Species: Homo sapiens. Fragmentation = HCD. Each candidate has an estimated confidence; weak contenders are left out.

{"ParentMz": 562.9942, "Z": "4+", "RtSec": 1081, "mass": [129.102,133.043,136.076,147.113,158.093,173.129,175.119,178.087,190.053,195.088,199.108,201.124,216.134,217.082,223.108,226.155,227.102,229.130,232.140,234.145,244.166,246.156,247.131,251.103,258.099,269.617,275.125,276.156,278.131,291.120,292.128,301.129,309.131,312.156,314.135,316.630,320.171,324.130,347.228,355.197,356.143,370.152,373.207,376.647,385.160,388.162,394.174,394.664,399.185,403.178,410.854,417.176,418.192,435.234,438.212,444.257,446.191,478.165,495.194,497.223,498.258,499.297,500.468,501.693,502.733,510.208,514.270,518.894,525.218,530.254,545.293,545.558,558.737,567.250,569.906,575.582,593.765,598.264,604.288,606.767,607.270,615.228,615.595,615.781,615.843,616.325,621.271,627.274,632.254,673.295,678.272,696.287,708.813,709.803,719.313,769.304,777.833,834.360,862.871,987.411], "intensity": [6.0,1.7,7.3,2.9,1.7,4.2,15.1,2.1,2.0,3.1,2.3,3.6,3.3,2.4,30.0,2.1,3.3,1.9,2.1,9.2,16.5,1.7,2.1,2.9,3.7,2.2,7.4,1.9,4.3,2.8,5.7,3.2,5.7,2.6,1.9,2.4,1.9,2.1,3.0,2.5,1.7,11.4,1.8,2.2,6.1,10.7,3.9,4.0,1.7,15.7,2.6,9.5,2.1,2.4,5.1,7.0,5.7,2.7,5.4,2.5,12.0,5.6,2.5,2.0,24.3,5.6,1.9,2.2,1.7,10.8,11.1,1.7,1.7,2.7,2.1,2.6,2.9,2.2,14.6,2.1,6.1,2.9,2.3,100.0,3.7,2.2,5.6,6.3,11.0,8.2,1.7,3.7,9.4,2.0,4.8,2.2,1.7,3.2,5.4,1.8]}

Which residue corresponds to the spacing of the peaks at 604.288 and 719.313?
The two peaks differ by 115.025; this matches aspartate (D), residue mass 115.027.

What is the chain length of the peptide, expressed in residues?
Residues: 19.

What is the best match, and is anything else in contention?
1) SYHHGNHADPEERDC[+57.0215]PTAR	0.99

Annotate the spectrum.
133.043 [imm(C(cam))], 136.076 [imm(Y)], 158.093 [y1-NH3], 175.119 [y1], 195.088 [int(HG)], 199.108 [int(PT)], 223.108 [a2], 227.102 [int(PE)], 229.130 [y2-NH3], 246.156 [y2], 247.131 [int(HH-CO)], 251.103 [b2], 275.125 [int(HH)], 301.129 [int(YH)], 309.131 [int(HGN)], 324.130 [int(HAD)], 356.143 [int(PEE)], 370.152 [b3-H2O], 388.162 [b3], 410.854 [y10 3+], 417.176 [b7 2+], 438.212 [y7 2+], 444.257 [y4], 446.191 [int(HHGN)], 497.223 [a4], 500.468 [y17 4+], 501.693 [b9-NH3 2+], 502.733 [y8 2+], 510.208 [b9 2+], 525.218 [b4], 558.737 [b10 2+], 567.250 [y9 2+], 575.582 [y15 3+], 604.288 [y5], 607.270 [y10-NH3 2+], 615.781 [y10 2+], 621.271 [y16 3+], 627.274 [int(PEERD)], 673.295 [y11 2+], 678.272 [b6-H2O], 696.287 [b6], 708.813 [y12 2+], 719.313 [y6], 834.360 [y14 2+], 862.871 [y15 2+]